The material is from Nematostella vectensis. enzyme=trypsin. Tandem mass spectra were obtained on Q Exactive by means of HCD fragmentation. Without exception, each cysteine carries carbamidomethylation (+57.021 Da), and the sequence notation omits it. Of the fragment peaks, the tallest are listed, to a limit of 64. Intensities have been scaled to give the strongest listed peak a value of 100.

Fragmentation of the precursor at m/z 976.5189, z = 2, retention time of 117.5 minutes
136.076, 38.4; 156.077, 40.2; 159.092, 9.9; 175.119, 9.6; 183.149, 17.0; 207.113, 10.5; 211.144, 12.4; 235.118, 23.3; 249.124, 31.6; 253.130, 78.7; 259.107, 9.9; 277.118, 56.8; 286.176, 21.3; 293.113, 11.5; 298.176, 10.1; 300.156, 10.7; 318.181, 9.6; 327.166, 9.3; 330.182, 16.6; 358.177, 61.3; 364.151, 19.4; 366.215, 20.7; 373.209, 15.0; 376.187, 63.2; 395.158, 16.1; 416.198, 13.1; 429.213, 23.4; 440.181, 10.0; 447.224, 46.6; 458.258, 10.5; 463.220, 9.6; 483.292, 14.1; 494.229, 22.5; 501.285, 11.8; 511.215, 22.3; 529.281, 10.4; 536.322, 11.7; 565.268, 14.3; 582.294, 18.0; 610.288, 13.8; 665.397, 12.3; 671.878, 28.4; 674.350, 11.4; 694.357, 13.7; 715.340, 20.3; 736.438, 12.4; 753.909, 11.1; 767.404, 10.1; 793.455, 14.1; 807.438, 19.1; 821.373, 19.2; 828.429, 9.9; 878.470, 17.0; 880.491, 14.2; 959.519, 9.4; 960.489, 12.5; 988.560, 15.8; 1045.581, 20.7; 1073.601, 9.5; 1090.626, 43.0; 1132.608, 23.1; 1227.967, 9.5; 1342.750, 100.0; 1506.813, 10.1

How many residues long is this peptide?
Residues: 19.

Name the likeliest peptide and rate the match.
  EFVAYPLSGPGGQIAVLPH	0.99

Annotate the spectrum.
136.076  immonium Y
156.077  y1
183.149  int(PL-CO)
211.144  int(PL)
235.118  y2-H2O
249.124  a2
253.130  y2
259.107  b2-H2O
277.118  b2
298.176  int(PLS)
318.181  int(FVA)
358.177  b3-H2O
366.215  y3
376.187  b3
429.213  b4-H2O
447.224  b4
536.322  y5
582.294  a5
610.288  b5
671.878  y14^2
988.560  y10
1045.581  y11
1132.608  y12
1342.750  y14

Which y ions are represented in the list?
y1, y2, y3, y5, y10, y11, y12 and y14.

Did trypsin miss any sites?
No missed cleavages.